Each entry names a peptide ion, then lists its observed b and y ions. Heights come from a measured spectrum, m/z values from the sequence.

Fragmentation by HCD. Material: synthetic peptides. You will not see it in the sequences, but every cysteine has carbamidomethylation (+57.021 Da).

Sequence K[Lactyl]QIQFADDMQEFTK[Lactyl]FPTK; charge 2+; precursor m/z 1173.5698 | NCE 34
147.113, 14 (y_1); 248.160, 7 (y_2); 329.182, 100 (b_2);
345.213, 44 (y_3); 442.266, 43 (b_3); 492.282, 24 (y_4);
692.398, 14 (y_5); 793.445, 12 (y_6); 940.514, 10 (y_7);
1558.709, 12 (y_12); 1629.746, 9 (y_13); 1776.815, 8 (y_14)

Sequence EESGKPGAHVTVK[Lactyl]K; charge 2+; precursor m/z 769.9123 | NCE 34
147.113, 7 (y_1); 259.092, 10 (b_2); 346.124, 4 (b_3);
347.229, 39 (y_2); 403.146, 2 (b_4); 446.297, 8 (y_3);
447.209, 2 (b_9^2); 504.795, 8 (y_9^2); 531.241, 3 (b_5);
547.267, 4 (b_11^2); 547.345, 17 (y_4); 568.843, 4 (y_10^2);
596.801, 3 (b_12^2); 597.354, 4 (y_11^2); 640.870, 7 (y_12^2);
646.413, 4 (y_5); 696.859, 4 (b_13^2); 783.472, 9 (y_6);
854.509, 3 (y_7); 893.411, 4 (b_9); 911.531, 6 (y_8);
992.480, 6 (b_10); 1008.584, 100 (y_9); 1093.527, 3 (b_11);
1136.679, 2 (y_10); 1192.596, 12 (b_12); 1280.732, 6 (y_12);
1392.712, 3 (b_13)

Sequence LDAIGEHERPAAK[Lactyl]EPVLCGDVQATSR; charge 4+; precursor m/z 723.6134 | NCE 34
175.119, 15 (y_1); 229.118, 11 (b_2); 262.151, 7 (y_2);
281.651, 2 (y_5^2); 300.155, 16 (b_3); 331.185, 1 (y_6^2);
363.199, 15 (y_3); 413.239, 2 (b_4); 417.209, 2 (y_8^2);
434.236, 38 (y_4); 487.588, 2 (b_13^3); 497.225, 3 (y_9^2);
530.602, 4 (b_14^3); 562.294, 60 (y_5); 562.953, 2 (b_15^3);
595.976, 1 (b_16^3); 630.820, 3 (b_12^2); 661.363, 30 (y_6);
716.348, 2 (y_13^2); 730.878, 30 (b_13^2); 736.362, 5 (b_7);
776.390, 13 (y_7); 777.386, 1 (b_21^3); 795.400, 100 (b_14^2);
816.406, 2 (y_14^2); 833.411, 55 (y_8); 843.926, 35 (b_15^2);
865.405, 5 (b_8); 893.460, 55 (b_16^2); 950.002, 17 (b_17^2);
993.442, 2 (y_9); 1021.506, 6 (b_9); 1058.528, 1 (b_19^2);
1189.596, 3 (b_11); 1260.633, 5 (b_12); 1359.164, 1 (b_25^2);
1431.690, 3 (y_13); 1460.749, 5 (b_13); 1589.792, 12 (b_14)

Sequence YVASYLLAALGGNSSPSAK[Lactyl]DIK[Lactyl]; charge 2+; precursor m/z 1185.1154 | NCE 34
263.139, 25 (b_2); 421.208, 17 (b_4); 447.245, 40 (y_3);
647.361, 38 (y_4); 718.398, 33 (y_5); 810.440, 45 (b_7);
902.483, 100 (y_7); 989.515, 27 (y_8); 1076.547, 24 (y_9);
1247.611, 29 (y_11); 1304.633, 77 (y_12); 1417.717, 43 (y_13);
1559.791, 39 (y_15)

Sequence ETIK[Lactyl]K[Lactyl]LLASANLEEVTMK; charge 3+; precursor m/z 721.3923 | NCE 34
147.113, 41 (y_1); 231.098, 9 (b_2); 278.153, 28 (y_2);
372.711, 27 (b_5^2); 379.201, 62 (y_3); 429.253, 12 (b_6^2);
478.269, 37 (y_4); 485.795, 15 (b_7^2); 544.298, 23 (b_4);
607.312, 58 (y_5); 657.369, 11 (b_11^2); 736.355, 100 (y_6);
744.414, 67 (b_5); 849.439, 45 (y_7); 857.498, 72 (b_6);
963.482, 83 (y_8); 970.582, 18 (b_7); 1034.519, 32 (y_9);
1041.619, 13 (b_8); 1121.551, 69 (y_10); 1192.588, 56 (y_11)

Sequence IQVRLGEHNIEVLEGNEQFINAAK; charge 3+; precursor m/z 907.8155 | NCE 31
145.097, 6 (y_3^2); 147.113, 65 (y_1); 218.150, 56 (y_2);
242.150, 80 (b_2); 249.163, 2 (b_4^2); 289.187, 19 (y_3);
332.195, 4 (y_6^2); 341.218, 20 (b_3); 403.230, 67 (y_4);
467.267, 8 (b_8^2); 516.314, 36 (y_5); 663.382, 33 (y_6);
716.875, 11 (y_13^2); 781.396, 5 (y_14^2); 791.441, 13 (y_7);
963.489, 6 (y_17^2); 1091.548, 100 (y_10); 1220.591, 92 (y_11);
1240.648, 6 (y_22^2); 1333.675, 89 (y_12)

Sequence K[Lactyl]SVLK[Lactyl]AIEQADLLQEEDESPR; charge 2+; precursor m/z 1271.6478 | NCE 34
175.119, 37 (y_1); 272.172, 21 (y_2); 288.155, 32 (b_2);
359.204, 41 (y_3); 387.224, 100 (b_3); 488.246, 68 (y_4);
500.308, 36 (b_4); 603.273, 21 (y_5); 700.424, 11 (b_5);
732.316, 18 (y_6); 861.358, 26 (y_7); 989.417, 38 (y_8);
1102.501, 45 (y_9); 1215.585, 62 (y_10); 1330.612, 48 (y_11);
1401.649, 67 (y_12); 1529.708, 42 (y_13); 1658.750, 95 (y_14);
1771.834, 42 (y_15); 1842.872, 59 (y_16)

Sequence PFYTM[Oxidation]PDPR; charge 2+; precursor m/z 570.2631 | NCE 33
175.119, 14 (y_1); 245.128, 13 (b_2); 272.172, 100 (y_2);
408.192, 5 (b_3); 484.251, 2 (y_4); 509.239, 3 (b_4);
631.287, 2 (y_5); 656.275, 4 (b_5); 732.334, 5 (y_6);
868.355, 5 (b_7); 895.398, 8 (y_7); 1042.466, 4 (y_8)